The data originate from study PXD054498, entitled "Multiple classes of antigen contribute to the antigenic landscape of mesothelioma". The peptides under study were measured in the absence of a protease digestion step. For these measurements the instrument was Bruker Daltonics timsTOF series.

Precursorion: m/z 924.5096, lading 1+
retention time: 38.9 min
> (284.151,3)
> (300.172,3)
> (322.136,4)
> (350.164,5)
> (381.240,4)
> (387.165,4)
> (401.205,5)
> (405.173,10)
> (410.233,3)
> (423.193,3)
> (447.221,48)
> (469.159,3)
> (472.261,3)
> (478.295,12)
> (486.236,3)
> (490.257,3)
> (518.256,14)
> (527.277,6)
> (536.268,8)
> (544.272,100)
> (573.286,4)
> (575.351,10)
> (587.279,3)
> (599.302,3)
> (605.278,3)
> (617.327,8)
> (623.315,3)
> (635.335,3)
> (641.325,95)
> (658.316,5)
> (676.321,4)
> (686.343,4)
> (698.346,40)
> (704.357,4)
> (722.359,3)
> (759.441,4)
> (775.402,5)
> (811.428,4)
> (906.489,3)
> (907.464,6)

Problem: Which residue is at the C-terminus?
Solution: Phenylalanine (F)

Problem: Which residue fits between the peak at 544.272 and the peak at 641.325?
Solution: The gap is 97.053, which matches proline (P), residue mass 97.053.

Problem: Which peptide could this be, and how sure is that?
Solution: ILGPPPPSF
Match probability: 99%

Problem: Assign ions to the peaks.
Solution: 544.272: y5; 641.325: y6; 447.221: y4; 698.346: y7; 478.295: b5; 575.351: b6; 811.428: y8; 759.441: b8; 623.315: y6-18

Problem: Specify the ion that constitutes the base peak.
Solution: Identity of m/z 544.272: y5 - the last 5 residues (PPPSF), charge 1+.

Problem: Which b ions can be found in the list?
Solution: b5, b6 and b8.

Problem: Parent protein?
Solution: Matrin-3 (MATR3, P43243), residues 355 to 363.